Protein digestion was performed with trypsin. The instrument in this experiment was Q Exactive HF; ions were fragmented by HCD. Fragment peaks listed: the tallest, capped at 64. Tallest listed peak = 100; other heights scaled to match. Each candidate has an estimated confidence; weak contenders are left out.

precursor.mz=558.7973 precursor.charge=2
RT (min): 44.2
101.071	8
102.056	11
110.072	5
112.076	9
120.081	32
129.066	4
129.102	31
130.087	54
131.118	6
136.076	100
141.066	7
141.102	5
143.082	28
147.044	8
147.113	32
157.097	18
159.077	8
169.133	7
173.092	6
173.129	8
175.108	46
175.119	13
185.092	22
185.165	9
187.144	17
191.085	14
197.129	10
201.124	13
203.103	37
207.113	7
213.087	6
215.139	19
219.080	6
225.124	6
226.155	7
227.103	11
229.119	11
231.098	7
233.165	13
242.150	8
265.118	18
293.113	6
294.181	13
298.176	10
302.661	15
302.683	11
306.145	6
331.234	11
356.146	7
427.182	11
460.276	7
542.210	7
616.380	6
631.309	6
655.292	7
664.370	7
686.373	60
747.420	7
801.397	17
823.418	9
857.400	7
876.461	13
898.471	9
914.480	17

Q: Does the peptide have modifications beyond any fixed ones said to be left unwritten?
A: No, there is none to report.

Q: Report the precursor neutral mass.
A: Using (m/z − 1.00728) × 2, the mass is 1115.580 Da.

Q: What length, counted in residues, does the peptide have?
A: It has 10 residues.

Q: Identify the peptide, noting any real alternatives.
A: TTLDPEEALK (confidence 0.99)

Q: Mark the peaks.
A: 686.37 y(6), 130.09 y(1)-NH3, 175.11 a(2), 203.10 b(2), 147.11 y(1), 129.10 y(1)-H2O, 185.09 b(2)-H2O, 914.48 y(8), 801.40 y(7), 331.23 y(3), 427.18 internal PEEA, 102.06 imm E, 298.18 b(3)-H2O, 356.15 internal PEE, 460.28 y(4)

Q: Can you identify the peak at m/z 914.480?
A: The ion at m/z 914.480 is y(8), corresponding to the last 8 residues (LDPEEALK), charge 1+.

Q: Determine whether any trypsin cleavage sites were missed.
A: The peptide contains none.

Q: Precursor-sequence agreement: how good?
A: That is an error of +8.1 ppm, since the calculated m/z is 558.7928.

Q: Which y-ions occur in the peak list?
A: y1, y3, y4, y6, y7 and y8.